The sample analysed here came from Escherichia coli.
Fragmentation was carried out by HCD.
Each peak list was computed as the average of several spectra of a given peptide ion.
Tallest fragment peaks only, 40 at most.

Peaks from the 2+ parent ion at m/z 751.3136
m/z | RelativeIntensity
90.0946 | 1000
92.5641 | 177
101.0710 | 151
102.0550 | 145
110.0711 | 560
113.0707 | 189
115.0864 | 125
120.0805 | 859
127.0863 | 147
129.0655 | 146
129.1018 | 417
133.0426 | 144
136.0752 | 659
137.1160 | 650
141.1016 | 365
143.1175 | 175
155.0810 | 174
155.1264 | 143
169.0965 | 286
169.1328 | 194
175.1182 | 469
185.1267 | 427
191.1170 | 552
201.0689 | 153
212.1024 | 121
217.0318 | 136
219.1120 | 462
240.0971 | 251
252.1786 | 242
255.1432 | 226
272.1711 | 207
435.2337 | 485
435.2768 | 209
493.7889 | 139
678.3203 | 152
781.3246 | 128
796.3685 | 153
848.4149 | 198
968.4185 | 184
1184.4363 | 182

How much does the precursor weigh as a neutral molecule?
M = (m/z − 1.00728) × 2 = 1500.613 Da.

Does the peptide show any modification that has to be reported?
Yes. The peptide carries the following: carbamidomethylation on C4.

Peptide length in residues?
It has 13 residues.

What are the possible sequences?
AFVC[Carbamidomethyl]NECGADYPR
Probability: 99%

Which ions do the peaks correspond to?
imm(E) at 102.0550, imm(F) at 120.0805, imm(C(cam)) at 133.0426, imm(Y) at 136.0752, y1 at 175.1182, a2 at 191.1170, b2 at 219.1120, y2-17 at 255.1432, y2 at 272.1711, y3 at 435.2337, y6 at 678.3203, y7 at 781.3246, y10 at 1184.4363

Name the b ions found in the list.
b2.

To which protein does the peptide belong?
DNA repair protein RadA (radA, P24554), residues 8 to 20.

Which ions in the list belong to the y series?
y1, y2, y3, y6, y7 and y10.

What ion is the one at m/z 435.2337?
m/z 435.2337: y3, the last 3 residues (YPR), charge 1+.